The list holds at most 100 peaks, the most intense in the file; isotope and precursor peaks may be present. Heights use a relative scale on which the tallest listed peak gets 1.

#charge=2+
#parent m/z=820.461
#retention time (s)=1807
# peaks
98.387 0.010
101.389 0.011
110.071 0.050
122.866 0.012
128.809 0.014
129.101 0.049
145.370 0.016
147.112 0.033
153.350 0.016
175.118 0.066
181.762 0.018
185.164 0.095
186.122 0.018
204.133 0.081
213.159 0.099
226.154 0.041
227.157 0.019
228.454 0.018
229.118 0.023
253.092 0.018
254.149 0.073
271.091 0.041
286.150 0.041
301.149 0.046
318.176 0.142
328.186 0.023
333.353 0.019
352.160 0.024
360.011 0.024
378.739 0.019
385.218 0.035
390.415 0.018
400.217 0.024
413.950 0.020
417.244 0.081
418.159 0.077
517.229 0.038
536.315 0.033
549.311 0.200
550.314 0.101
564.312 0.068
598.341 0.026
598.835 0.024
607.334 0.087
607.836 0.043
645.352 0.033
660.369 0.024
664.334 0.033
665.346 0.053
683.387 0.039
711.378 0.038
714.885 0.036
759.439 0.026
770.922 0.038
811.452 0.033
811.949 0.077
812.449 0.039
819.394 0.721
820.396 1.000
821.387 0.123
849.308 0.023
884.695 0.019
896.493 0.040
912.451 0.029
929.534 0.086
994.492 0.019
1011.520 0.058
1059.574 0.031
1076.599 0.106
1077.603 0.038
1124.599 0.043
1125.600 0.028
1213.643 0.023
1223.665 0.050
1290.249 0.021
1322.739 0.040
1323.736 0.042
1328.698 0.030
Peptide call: VLVDHFGKVEVVNGK
Confidence in the match: firm, 99%
Modifications: none
Molecular formula: C75H122N20O21
Explained intensity: 37%
Bond coverage: 13 of 14
Precursor neutral mass: 1638.907 Da
Residues the ladder does not order: G7-K8
Annotated peaks:
Imm-H 110.07
y1-H2O 129.10
y1 147.11
a2 185.16
y2-H2O 186.12
y2 204.13
b2 213.16
VE internal 229.12
DH internal 253.09
y3-NH3 301.15
y3 318.18
LVD internal 328.19
VDH internal 352.16
y4-NH3 400.22
y4 417.24
a5 536.32
b5 564.31
y11^2+ 607.33
y11^2+ iso1 607.84
y6 645.35
a6 683.39
b6 711.38
y14^2+ 770.92
p-H2O^2+ 811.45
p-NH3^2+ 811.95
p-NH3^2+ iso1 812.45
b8 896.49
y9 929.53
y10-NH3 1059.57
y10 1076.60
y10 iso1 1077.60
b10 1124.60
b10 iso1 1125.60
b11 1223.67
b12 1322.74
b12 iso1 1323.74
y12 1328.70

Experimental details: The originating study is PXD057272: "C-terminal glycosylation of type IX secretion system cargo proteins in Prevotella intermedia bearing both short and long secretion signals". The sample comes from Prevotella intermedia ATCC 25611 = DSM 20706. Experimental condition: strain: ATCC 25611; medium: brain-heart infusion and tryptic soy broth with hemin, vitamin K and cysteine; time: 24 h growth. Digested with trypsin. The instrument was Orbitrap Fusion Lumos.